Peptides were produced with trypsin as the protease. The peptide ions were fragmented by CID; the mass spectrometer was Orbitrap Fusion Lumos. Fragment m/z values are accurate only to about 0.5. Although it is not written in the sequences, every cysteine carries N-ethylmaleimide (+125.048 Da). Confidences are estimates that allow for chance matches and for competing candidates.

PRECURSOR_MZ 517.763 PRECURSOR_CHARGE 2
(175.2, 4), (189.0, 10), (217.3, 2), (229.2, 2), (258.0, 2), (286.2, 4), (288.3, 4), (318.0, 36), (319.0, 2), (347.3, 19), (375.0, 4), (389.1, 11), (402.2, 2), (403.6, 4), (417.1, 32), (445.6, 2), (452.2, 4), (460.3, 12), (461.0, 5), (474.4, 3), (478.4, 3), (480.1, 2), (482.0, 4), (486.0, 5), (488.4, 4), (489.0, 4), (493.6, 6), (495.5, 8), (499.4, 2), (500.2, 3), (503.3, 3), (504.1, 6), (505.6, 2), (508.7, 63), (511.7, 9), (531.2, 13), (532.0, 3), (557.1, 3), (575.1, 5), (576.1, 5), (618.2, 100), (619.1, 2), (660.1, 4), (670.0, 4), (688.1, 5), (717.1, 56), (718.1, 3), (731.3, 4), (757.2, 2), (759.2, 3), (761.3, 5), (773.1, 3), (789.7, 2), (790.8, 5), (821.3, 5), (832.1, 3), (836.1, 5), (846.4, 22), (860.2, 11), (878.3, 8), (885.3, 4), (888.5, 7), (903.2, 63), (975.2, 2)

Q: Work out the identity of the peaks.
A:
* 189.0 = b2
* 318.0 = b3
* 347.3 = y3
* 389.1 = a4
* 417.1 = b4
* 460.3 = y4
* 504.1 = b5
* 508.7 = p-H2O++
* 531.2 = y5
* 557.1 = b6-H2O
* 575.1 = b6
* 618.2 = y6
* 619.1 = y6 13C
* 717.1 = y7
* 718.1 = y7 13C
* 759.2 = b8
* 846.4 = y8
* 860.2 = a9
* 888.5 = b9
* 903.2 = y9

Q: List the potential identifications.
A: MGEVSALAEK, secure

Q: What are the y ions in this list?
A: y3, y4, y5, y6, y7, y8 and y9.